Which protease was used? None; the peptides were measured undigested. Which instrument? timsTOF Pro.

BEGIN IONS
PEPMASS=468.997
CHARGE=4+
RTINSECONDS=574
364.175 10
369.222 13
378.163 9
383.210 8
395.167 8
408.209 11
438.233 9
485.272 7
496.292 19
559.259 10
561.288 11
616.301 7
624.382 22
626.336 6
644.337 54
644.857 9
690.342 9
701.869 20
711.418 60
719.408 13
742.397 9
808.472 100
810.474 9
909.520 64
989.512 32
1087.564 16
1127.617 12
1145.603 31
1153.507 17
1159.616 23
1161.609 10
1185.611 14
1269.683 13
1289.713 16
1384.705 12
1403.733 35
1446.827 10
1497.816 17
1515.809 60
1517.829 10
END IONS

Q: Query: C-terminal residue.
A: A, alanine.

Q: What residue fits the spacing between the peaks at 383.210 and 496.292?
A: The observed gap, 113.082, agrees with the residue mass of leucine or isoleucine (L/I), 113.084.

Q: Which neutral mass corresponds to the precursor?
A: Evaluating 4 × (m/z − 1.00728) gives 1871.959 Da.

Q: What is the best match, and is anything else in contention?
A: {"DEIIDKSYTPSKIRHA": 0.99}

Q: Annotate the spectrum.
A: 383.210 -> y3 | 496.292 -> y4 | 624.382 -> y5 | 711.418 -> y6 | 808.472 -> y7 | 909.520 -> y8 | 1159.616 -> y10 | 701.869 -> y12++ | 1515.809 -> y13 | 1269.683 -> y11-H2O | 1384.705 -> y12-H2O | 1497.816 -> y13-H2O

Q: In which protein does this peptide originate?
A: Sorting nexin-3 (Snx3, O70492), residues 147 to 162.

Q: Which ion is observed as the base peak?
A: Ion: y7. m/z: 808.472. Corresponds to the last 7 residues (PSKIRHA), charge 1+.